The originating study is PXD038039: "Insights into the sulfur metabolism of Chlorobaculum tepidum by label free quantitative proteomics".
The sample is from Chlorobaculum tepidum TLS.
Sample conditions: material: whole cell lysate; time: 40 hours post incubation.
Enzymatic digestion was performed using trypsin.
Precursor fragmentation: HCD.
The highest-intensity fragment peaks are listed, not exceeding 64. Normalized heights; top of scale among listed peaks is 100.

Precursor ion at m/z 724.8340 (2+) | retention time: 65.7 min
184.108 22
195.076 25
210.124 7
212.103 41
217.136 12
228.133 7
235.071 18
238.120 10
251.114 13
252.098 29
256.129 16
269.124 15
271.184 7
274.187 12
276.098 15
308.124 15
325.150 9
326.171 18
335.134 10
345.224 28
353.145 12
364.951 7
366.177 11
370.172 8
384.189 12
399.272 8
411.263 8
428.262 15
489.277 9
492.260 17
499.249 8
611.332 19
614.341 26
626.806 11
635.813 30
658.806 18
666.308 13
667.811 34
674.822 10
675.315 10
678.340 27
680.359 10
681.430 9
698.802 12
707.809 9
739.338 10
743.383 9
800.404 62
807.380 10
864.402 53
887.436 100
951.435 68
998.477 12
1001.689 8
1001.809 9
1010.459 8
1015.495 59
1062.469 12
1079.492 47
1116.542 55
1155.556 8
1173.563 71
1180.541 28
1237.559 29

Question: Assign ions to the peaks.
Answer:
274.19	y2+
345.22	y3+
492.26	y4+
678.34	y5+
807.38	y6+
864.40	y7+
951.44	y8+
1079.49	y9+
1180.54	y10+
1237.56	y11+
667.81	y12++
212.10	b2+
269.12	b3+
370.17	b4+
428.26	y4-CH4SO+
614.34	y5-CH4SO+
743.38	y6-CH4SO+
800.40	y7-CH4SO+
887.44	y8-CH4SO+
1015.50	y9-CH4SO+
1062.47	y9-NH3+
1116.54	y10-CH4SO+
1173.56	y11-CH4SO+
635.81	y12-CH4SO++
658.81	y12-H2O++
195.08	b2-NH3+
251.11	b3-H2O+
252.10	b3-NH3+
353.15	b4-NH3+
184.11	a2+
238.12	int PGT-H2O
256.13	int PGT
384.19	int PGTQ

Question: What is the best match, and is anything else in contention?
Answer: NPGTQSGEWM[Oxidation]AVR, probability 99%

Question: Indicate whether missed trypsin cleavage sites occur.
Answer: Missed cleavages: none.